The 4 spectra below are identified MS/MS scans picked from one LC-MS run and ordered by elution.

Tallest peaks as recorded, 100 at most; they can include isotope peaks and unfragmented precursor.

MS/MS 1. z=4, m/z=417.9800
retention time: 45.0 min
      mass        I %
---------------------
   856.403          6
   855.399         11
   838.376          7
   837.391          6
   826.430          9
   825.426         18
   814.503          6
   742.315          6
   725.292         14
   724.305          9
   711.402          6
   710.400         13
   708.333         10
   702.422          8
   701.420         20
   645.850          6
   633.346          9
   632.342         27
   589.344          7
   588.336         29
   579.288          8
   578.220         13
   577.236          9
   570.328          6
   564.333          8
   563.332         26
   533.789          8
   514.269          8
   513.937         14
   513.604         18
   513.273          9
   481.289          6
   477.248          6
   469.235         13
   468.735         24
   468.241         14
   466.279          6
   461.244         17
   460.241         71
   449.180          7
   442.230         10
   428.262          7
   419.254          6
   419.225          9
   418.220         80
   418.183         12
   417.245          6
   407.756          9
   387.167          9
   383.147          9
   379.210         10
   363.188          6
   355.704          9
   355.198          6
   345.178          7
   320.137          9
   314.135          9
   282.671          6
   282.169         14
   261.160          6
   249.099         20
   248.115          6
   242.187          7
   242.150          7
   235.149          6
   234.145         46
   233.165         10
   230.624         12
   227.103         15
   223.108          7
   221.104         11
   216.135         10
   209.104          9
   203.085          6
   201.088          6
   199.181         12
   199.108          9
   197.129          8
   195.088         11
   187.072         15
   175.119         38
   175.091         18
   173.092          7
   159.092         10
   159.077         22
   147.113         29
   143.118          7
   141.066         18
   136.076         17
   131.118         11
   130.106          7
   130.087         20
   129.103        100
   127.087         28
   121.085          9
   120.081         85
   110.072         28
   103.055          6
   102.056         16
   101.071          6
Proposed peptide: IQHAEEFLIKPESK
Probability: 99%
Peaks accounted for:
ion	m/z
y1-H2O	129.103
Imm-F	120.081
y4	460.241
y2	234.145
y5	588.336
y1	147.113
Imm-H	110.072
y1-NH3	130.087
y6	701.420
y4 iso1	461.244
Imm-E	102.056
y4 2+	230.624
b7	855.399
y4-H2O	442.230
b6	708.333
b3	379.210
y2-H2O	216.135
Imm-F iso1	121.085
internal PES	314.135
y7 2+	407.756
y6 iso1	702.422
b5	579.288
y3-H2O	345.178
b2	242.150
b7-NH3	838.376
y3-H2O 2+	173.092
y1-H2O iso1	130.106
y5 iso1	589.344
b7 iso1	856.403
y8 2+	481.289
y7	814.503
y5-H2O	570.328
y11 2+	645.850
internal KPE	355.198
y2 iso1	235.149
b7-H2O	837.391
y3	363.188
Imm-Q	101.071

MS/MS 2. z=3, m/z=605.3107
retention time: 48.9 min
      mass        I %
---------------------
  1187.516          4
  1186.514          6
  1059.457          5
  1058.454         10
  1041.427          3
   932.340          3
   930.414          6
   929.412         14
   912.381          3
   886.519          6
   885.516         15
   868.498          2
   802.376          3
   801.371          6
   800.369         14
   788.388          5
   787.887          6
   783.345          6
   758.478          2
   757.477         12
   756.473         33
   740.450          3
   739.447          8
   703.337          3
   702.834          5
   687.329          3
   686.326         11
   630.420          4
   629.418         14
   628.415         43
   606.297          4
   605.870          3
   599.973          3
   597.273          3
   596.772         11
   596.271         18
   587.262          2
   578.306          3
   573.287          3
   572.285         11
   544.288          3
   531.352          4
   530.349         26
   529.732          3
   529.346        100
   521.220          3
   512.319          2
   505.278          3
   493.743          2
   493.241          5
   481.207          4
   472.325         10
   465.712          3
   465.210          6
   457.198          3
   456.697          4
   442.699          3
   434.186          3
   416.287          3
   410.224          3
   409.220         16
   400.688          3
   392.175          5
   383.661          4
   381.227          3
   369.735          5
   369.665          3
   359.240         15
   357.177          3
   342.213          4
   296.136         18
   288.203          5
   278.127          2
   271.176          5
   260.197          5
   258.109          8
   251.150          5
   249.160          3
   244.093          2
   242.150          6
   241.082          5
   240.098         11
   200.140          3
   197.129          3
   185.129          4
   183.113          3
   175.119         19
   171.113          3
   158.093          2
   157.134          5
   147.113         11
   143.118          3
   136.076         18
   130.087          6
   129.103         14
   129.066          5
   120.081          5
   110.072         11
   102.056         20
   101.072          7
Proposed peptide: SAHLYNNEEQVGLAIR
Probability: 99%
Peaks accounted for:
ion	m/z
y5	529.346
y6	628.415
y7	756.473
y5 iso1	530.349
Imm-E	102.056
y1	175.119
b3	296.136
Imm-Y	136.076
b4	409.220
y3	359.240
y8	885.516
b8	929.412
y6 iso1	629.418
b7	800.369
y7 iso1	757.477
Imm-H	110.072
internal EQ-H2O	240.098
b6	686.326
b5	572.285
y4	472.325
b9	1058.454
internal EQ	258.109
y7-NH3	739.447
Imm-Q	101.072
b8 iso1	930.414
y8 iso1	886.519
b10	1186.514
b8 2+	465.210
b7-NH3	783.345
internal GLA	242.150
b7 iso1	801.371
b7-NH3 2+	392.175
b9 iso1	1059.457
y2	288.203
internal HL	251.150
internal LA-CO	157.134
y2-NH3	271.176
b8-NH3 2+	456.697
b10 iso1	1187.516
y5 iso2	531.352
internal LA	185.129
y3-NH3	342.213
y6 iso2	630.420
b5 iso1	573.287
b7 2+	400.688
internal GL-CO	143.118
b9-NH3 2+	521.220
b4 iso1	410.224
y7-NH3 iso1	740.450
b9 2+	529.732
b9-NH3	1041.427
internal EQV	357.177
b8-NH3	912.381
internal GL	171.113
b6 iso1	687.329
a4	381.227
b8 2+ iso1	465.712
b8-NH3 2+ iso1	457.198
a5	544.288
b7 iso2	802.376
b3-H2O	278.127
y1-NH3	158.093
y5-NH3	512.319
internal NE	244.093
y8-NH3	868.498
y7 iso2	758.478

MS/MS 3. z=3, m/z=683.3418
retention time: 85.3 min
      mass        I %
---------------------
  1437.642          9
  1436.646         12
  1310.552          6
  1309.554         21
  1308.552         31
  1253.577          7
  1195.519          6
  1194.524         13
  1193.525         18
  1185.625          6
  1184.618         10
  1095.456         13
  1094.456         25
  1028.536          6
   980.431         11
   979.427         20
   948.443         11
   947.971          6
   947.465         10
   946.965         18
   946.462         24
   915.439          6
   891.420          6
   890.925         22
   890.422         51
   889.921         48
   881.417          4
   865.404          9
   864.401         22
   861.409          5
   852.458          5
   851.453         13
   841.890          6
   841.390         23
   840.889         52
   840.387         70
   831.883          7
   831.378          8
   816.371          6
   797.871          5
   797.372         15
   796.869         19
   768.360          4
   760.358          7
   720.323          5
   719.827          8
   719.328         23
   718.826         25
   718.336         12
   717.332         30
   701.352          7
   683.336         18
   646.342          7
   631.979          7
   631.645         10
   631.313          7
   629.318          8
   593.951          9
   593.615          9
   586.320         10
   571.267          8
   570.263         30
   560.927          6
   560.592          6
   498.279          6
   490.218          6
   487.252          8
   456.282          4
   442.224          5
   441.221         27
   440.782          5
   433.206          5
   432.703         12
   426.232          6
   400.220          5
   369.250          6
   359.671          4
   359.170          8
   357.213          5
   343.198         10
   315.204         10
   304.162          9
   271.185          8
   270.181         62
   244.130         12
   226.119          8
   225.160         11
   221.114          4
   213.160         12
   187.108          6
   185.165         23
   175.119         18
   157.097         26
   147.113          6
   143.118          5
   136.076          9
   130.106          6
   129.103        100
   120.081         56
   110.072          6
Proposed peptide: GVIVSGVKDVDDFFEHER
Probability: 99%
Peaks accounted for:
ion	m/z
a2	129.103
y14 2+	840.387
b3	270.181
Imm-F	120.081
y14 2+ iso1	840.889
y15 2+ iso1	890.422
y15 2+	889.921
y10	1308.552
y4	570.263
y5	717.332
y3	441.221
b2	157.097
y8	1094.456
y11 2+	718.826
y16 2+	946.462
internal VI-CO	185.165
y11 2+ iso1	719.328
y14 2+ iso2	841.390
y6	864.401
y15 2+ iso2	890.925
y10 iso1	1309.554
y7	979.427
y13 2+	796.869
y16 2+ iso1	946.965
y1	175.119
y9	1193.525
y13 2+ iso1	797.372
y9 iso1	1194.524
y8 iso1	1095.456
y5 iso1	718.336
internal VI	213.160
y11	1436.646
y6 2+	432.703
internal KD	244.130
y7 iso1	980.431
y16 2+ iso2	947.465
internal VKD	343.198
b12	1184.618
y16 3+ iso1	631.645
y15 3+ iso1	593.951
y6 iso1	865.404
y15 3+	593.615
y2	304.162
y11 iso1	1437.642
y5 2+	359.170
y11 2+ iso2	719.827
b3 iso1	271.185
y14-H2O 2+	831.378
y4 iso1	571.267
y16 3+	631.313
y14-H2O 2+ iso1	831.883
y16 3+ iso2	631.979
y14 2+ iso3	841.890
internal VS	187.108
a2 iso1	130.106
y9 iso2	1195.519
y10 iso2	1310.552
b12 iso1	1185.625
y7 2+	490.218
y16 2+ iso3	947.971
y15 2+ iso3	891.420
b4	369.250
Imm-H	110.072
y6 2+ iso1	433.206
y13 2+ iso2	797.871
y11 2+ iso3	720.323
internal GVKD	400.220
y3 iso1	442.224
internal IVSG	357.213
y12 2+	768.360
b5	456.282
y15-NH3 2+	881.417
y5 2+ iso1	359.671
y3 2+	221.114

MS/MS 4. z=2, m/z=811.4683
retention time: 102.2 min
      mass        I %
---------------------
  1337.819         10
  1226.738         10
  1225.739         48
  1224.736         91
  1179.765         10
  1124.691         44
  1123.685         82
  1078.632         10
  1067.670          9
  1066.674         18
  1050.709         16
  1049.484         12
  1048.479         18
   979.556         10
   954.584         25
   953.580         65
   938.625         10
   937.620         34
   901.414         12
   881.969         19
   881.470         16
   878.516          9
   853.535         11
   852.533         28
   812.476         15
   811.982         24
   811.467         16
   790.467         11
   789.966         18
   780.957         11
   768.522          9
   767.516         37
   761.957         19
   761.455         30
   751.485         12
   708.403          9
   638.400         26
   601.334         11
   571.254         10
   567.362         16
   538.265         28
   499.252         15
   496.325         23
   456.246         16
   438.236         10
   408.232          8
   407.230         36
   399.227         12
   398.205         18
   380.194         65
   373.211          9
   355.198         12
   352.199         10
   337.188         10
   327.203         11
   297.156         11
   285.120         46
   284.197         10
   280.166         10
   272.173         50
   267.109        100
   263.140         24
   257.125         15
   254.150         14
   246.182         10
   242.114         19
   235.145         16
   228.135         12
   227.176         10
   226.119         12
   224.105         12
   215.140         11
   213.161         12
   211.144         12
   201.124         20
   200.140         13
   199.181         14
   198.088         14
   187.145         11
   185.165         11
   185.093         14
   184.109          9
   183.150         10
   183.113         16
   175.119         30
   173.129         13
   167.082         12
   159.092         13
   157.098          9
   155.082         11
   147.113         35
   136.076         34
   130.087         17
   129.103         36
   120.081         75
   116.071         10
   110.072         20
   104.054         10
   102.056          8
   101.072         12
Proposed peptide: [Carbamyl]-GPSLTGLTTIAAHLVK
Probability: 99%
Peaks accounted for:
ion	m/z
b3-H2O	267.109
y12	1224.736
y11	1123.685
b4-H2O	380.194
y9	953.580
y12 iso1	1225.739
b3	285.120
y11 iso1	1124.691
y1-H2O	129.103
y1	147.113
y15 2+	761.455
b6-H2O	538.265
y8	852.533
y6	638.400
y9 iso1	954.584
y4	496.325
Imm-H	110.072
internal SL	201.124
y15 2+ iso1	761.957
y10	1066.674
b4	398.205
y1-NH3	130.087
internal SL-H2O	183.113
precursor 2+	811.467
y5	567.362
internal PSLTG	456.246
a3	257.125
b5	499.252
internal PS	185.093
b2	198.088
internal SL-CO	173.129
y7	751.485
internal LV	213.161
internal PSLT	399.227
internal PS-H2O	167.082
internal LT	215.140
internal LV-CO	185.165
internal LT-CO	187.145
y8 iso1	853.535
y12 iso2	1226.738
y2	246.182
y13	1337.819
internal TGLT	373.211
y10 iso1	1067.670
internal PS-CO	157.098

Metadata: Species of origin: Homo sapiens. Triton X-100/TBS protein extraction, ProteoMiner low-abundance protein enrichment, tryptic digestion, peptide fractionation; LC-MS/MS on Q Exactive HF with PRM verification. Sample conditions: material: bladder tissue; method: LC-MS/MS, Q Exactive HF. MS2 fragmentation method: HCD.